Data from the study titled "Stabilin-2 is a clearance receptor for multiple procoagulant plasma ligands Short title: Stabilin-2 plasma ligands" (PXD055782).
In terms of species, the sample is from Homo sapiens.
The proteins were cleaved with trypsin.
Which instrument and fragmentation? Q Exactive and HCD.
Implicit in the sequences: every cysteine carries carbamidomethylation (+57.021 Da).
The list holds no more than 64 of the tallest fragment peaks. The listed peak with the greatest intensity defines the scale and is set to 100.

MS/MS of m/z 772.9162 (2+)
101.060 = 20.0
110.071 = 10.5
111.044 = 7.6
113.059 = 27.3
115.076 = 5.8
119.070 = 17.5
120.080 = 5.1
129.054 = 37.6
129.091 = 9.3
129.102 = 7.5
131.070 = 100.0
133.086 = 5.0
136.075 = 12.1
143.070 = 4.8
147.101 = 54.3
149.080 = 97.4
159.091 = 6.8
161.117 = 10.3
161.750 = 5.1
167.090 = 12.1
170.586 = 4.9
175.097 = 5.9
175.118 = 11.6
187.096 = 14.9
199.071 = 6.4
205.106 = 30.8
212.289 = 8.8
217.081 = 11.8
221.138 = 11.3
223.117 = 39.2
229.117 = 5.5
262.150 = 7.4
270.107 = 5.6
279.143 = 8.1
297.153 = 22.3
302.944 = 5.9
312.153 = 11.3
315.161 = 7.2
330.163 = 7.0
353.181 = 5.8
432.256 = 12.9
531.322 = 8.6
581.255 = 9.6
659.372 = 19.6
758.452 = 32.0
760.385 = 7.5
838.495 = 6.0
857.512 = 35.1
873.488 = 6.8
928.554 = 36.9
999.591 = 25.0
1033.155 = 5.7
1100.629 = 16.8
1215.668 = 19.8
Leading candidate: ESLDTAAVVQVGISR - 0.99
Modifications: none
Calculated mass: 1543.8206 Da
Error: -1.8 ppm
Explained intensity: 28%
Bonds covered: 12 of 14
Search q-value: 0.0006
Protein match: E3 ubiquitin-protein ligase RBBP6 (RBBP6, Q7Z6E9)
Position in protein: 1675-1689
Taxon: Homo sapiens
Order not shown by the fragments: E1-S2, G12-I13
Explained peaks:
175.12: y1+
262.15: y2+
432.26: y4+
531.32: y5+
659.37: y6+
758.45: y7+
857.51: y8+
928.55: y9+
999.59: y10+
1100.63: y11+
1215.67: y12+
217.08: b2+
330.16: b3+
199.07: b2-H2O+
312.15: b3-H2O+